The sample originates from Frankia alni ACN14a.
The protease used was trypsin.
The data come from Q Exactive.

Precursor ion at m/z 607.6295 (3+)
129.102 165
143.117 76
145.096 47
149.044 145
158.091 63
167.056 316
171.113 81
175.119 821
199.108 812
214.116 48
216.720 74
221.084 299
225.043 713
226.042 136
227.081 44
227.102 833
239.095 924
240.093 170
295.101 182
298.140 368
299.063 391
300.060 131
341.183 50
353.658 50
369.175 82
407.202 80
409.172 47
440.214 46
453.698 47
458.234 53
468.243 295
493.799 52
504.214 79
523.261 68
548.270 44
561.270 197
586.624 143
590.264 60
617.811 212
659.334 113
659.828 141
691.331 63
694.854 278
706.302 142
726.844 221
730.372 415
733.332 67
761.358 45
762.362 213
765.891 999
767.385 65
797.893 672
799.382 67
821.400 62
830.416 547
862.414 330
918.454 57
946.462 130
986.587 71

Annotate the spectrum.
y(1) at 175.12, y(4) at 458.23, y(8)++ at 468.24, y(10)++ at 561.27, y(11)++ at 617.81, y(12)++ at 691.33, y(13)++ at 726.84, y(14)++ at 762.36, y(15)++ at 797.89, y(16)++ at 862.41, b(2) at 227.10, b(3) at 298.14, b(4) at 369.18, b(5) at 440.21, y(1)-NH3 at 158.09, y(7)-NH3 at 821.40, y(8)-NH3 at 918.45, y(12)-CH4SO++ at 659.33, y(13)-CH4SO++ at 694.85, y(14)-CH4SO++ at 730.37, y(15)-CH4SO++ at 765.89, y(16)-CH4SO++ at 830.42, a(2) at 199.11, a(4) at 341.18, int LG-CO at 143.12, int LG at 171.11, int AAA at 214.12

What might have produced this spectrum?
{"PEAAAM(+15.99)LGEPSRHPADR": "secure"}